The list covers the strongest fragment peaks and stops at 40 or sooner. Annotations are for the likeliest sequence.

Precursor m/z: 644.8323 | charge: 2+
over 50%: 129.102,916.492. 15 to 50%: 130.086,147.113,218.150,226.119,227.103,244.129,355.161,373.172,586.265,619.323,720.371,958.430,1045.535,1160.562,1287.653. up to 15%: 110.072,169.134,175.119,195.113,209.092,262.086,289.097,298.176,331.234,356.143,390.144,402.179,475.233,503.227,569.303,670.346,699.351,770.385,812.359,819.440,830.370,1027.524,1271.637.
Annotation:
147.113: y1 +K
218.150: y2 +A
331.234: y3 +L
619.323: y5 +C[+57.0215]Q
720.371: y6 +T
819.440: y7 +V
916.492: y8 +P
1045.535: y9 +E
1160.562: y10 +D
244.129: b2 +KD
373.172: b3 +E
670.346: b6 +PVT
830.370: b7 +C[+57.0215]
958.430: b8 +Q
129.102: y1-H2O
130.086: y1-NH3
1027.524: y9-H2O
226.119: b2-H2O
227.103: b2-NH3
355.161: b3-H2O
356.143: b3-NH3
812.359: b7-H2O
262.086: internal TC[+57.0215]
289.097: internal C[+57.0215]Q
298.176: internal PVT
390.144: internal TC[+57.0215]Q
402.179: internal C[+57.0215]QL
503.227: internal TC[+57.0215]QL
586.265: internal PVTC[+57.0215]Q
699.351: internal PVTC[+57.0215]QL
Ranked matches:
#1 KDEPVTC[+57.0215]QLAK (very high)
Elemental formula: C54H93N15O19S
Precursor mass error: +0.6 ppm
Cleavages seen: 10 of 10
Precursor neutral mass: 1287.650 Da

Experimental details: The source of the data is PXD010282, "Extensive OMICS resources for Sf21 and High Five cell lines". Species in the dataset: Spodoptera frugiperda and Trichoplusia ni. Recorded for this sample: strain: Sf21; material: cells; extract: tryptic peptides, high pH reversed-phase prefractionated; method: MaxQuant Andromeda peak list, HCD FTMS. Proteolytic enzyme: trypsin. Multiply charged fragments may be listed at their singly charged m/z, since the data were charge-deconvoluted.